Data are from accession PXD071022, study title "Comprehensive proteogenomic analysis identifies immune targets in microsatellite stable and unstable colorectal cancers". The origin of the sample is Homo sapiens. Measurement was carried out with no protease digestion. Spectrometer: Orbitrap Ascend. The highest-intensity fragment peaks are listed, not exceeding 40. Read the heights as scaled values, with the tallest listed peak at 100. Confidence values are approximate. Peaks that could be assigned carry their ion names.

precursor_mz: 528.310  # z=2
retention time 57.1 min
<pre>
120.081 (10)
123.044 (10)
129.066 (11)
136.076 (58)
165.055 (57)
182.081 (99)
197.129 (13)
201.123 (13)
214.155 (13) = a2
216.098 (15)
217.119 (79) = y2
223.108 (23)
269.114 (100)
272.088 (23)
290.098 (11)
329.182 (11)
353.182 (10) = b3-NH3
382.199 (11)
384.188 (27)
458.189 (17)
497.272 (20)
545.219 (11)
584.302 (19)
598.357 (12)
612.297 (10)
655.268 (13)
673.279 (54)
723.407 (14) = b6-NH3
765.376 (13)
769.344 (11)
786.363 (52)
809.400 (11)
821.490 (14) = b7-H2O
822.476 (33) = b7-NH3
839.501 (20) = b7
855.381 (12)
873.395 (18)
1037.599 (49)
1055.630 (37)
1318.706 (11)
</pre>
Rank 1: QLQLKEVPT
Confidence: 0.60
Likely interfering peptide: SSDPASQLSY, charge 2, m/z 527.74; its peaks: y1 182.081, y2 269.114, b3 290.098, y3 382.199, b5 458.189, b6 545.219, b7 673.279, y7 765.376, b8 786.363, b9 873.395